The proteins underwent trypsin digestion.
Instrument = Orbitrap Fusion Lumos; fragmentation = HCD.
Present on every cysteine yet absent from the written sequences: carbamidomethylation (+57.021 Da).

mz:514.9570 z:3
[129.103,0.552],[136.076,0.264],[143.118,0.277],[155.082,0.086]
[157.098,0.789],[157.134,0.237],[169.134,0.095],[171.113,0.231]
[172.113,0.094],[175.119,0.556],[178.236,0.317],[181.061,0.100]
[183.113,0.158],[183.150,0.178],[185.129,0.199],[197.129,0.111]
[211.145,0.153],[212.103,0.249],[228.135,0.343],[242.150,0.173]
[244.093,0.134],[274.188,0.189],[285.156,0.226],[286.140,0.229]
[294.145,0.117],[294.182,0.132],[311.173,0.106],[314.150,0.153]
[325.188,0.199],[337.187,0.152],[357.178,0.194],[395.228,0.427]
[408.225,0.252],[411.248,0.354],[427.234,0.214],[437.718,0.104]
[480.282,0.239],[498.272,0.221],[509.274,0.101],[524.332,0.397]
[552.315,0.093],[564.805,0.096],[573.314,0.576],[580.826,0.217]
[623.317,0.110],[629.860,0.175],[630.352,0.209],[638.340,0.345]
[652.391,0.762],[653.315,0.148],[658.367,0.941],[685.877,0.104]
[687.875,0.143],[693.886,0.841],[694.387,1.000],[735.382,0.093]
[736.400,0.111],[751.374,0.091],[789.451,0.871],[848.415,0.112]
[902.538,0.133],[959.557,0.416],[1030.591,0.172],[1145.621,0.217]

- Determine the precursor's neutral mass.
  1541.849 Da; that is (m/z − 1.00728) times 3.

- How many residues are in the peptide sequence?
  Peptide length = 14 residues.

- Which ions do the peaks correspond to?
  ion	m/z
a1	129.103
GL-CO internal	143.118
b1	157.098
GL internal	171.113
y1	175.119
b2	228.135
QL internal	242.150
DAG internal	244.093
y2	274.188
b3	285.156
GLD internal	286.140
AGLD internal	357.178
y6²⁺	395.228
y3	411.248
y8²⁺	480.282
y4	524.332
y10-NH3²⁺	564.805
y10²⁺	573.314
b7-H2O	623.317
y11²⁺	629.860
y5	652.391
y12²⁺	658.367
y13²⁺	693.886
y13²⁺ M+1	694.387
b8-H2O	736.400
y6	789.451
y7	902.538
y8	959.557
y9	1030.591
y10	1145.621

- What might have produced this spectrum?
  (+43.01)-LAGLDAGLHQLHVR (prob. 90%)

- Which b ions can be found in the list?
  b1, b2 and b3.

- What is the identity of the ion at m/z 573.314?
  It is y10²⁺ at m/z 573.314: the last 10 residues (DAGLHQLHVR), charge 2+.

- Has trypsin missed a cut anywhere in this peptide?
  No site was missed.